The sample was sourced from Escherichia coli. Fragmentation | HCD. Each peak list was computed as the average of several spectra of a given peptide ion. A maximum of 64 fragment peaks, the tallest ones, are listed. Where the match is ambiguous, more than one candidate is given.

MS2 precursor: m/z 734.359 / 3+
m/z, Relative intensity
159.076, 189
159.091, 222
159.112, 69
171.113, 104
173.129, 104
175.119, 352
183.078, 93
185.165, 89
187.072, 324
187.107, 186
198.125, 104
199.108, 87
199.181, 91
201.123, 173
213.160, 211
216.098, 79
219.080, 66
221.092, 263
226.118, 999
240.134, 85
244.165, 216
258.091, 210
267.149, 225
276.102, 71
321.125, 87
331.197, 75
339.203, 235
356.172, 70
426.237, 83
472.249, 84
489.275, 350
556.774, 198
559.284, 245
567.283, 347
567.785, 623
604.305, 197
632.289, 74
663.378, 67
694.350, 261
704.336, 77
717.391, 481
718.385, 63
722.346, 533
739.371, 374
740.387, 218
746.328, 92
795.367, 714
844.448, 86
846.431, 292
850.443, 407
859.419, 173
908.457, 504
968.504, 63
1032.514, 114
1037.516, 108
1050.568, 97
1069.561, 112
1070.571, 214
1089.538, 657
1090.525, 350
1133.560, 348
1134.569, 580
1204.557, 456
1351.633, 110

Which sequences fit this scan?
RSVESYKFN[Deamidated]GWELDINSR (prob. 0.99)

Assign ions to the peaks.
- immonium W, 159.091
- y1, 175.119
- b4, 472.249
- y4, 489.275
- b9²⁺, 556.774
- b5, 559.284
- y5, 604.305
- a6, 694.350
- b6-H2O, 704.336
- y6, 717.391
- y6 13C, 718.385
- b6, 722.346
- y7, 846.431
- b7, 850.443
- y8, 1032.514
- y9, 1089.538
- y9 13C, 1090.525
- y10, 1204.557
- y11, 1351.633

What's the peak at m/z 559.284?
The peak at m/z 559.284 belongs to b5, i.e. the first 5 residues (RSVES), charge 1+.

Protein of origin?
Aerobic respiration control protein ArcA (arcA, P0A9Q1), residues 132 to 149.